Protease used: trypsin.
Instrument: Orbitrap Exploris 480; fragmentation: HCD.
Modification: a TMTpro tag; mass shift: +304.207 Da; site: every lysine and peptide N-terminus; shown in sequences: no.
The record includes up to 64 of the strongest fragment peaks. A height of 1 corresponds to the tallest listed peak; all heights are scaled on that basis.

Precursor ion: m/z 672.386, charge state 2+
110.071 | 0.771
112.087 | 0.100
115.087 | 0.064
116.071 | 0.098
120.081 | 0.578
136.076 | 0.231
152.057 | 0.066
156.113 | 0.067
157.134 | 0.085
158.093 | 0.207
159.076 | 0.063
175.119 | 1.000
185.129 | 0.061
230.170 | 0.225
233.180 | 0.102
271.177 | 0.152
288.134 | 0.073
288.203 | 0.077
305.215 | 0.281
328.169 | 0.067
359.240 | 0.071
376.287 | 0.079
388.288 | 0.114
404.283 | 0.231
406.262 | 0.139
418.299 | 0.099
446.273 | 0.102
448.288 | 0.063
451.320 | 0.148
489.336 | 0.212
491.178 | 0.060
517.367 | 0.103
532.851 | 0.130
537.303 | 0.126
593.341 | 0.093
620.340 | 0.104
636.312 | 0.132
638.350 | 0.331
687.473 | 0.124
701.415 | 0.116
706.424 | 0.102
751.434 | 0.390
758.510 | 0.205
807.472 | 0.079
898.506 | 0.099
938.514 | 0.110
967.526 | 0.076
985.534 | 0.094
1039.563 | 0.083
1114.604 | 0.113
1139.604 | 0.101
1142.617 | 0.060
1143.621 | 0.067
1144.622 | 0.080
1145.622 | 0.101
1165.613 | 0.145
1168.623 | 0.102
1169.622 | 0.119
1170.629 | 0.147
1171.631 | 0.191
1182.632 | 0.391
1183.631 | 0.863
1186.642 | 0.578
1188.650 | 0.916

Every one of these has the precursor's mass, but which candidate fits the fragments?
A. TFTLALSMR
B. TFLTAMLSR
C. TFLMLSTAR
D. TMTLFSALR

Answer: D

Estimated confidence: 99%
Peak assignments: 112.087 is immonium R-NH3, 120.081 is immonium F, 158.093 is y1-NH3, 175.119 is y1, 271.177 is y2-NH3, 288.203 is y2, 305.215 is cleaved tag, 359.240 is y3, 406.262 is b1, 446.273 is y4, 537.303 is b2, 593.341 is y5, 620.340 is b3-H2O, 638.350 is b3, 706.424 is y6, 751.434 is b4, 807.472 is y7, 898.506 is b5, 938.514 is y8, 967.526 is b6-H2O, 985.534 is b6